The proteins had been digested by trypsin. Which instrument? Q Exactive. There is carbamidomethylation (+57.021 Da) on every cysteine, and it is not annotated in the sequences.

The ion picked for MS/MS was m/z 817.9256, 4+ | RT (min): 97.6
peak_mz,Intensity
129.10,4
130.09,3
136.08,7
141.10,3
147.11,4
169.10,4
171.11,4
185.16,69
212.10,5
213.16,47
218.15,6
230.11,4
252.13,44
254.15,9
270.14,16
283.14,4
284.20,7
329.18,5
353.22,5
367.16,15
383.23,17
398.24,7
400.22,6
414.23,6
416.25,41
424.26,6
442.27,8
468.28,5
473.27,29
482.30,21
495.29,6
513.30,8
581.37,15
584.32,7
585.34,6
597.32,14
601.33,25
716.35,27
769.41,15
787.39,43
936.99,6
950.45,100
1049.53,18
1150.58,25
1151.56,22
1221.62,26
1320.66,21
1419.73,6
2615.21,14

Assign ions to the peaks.
y1 (147.11); y2 (218.15); y4 (416.25); y5 (473.27); y6 (601.33); y7 (716.35); y8 (787.39); y9 (950.45); y10 (1049.53); y11 (1150.58); y12 (1221.62); y13 (1320.66); y14 (1419.73); b2 (213.16); b3 (284.20); b5 (442.27); b6 (513.30); b9 (769.41); y1-H2O (129.10); y1-NH3 (130.09); y4-H2O (398.24); b4-H2O (353.22); b5-H2O (424.26); b6-H2O (495.29); a2 (185.16); PA-CO internal (141.10); PA internal (169.10); GL internal (171.11); ASA-H2O internal (212.10); ASA internal (230.11); PAT-H2O internal (252.13); PAT internal (270.14); QGP internal (283.14); PATL internal (383.23); PATLV internal (482.30); PATLVV internal (581.37); Imm-Y (136.08); y11 13C (1151.56)

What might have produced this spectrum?
1. VIASAAANAQNNGGLDPATLVVATVYADQGPTAK 0.99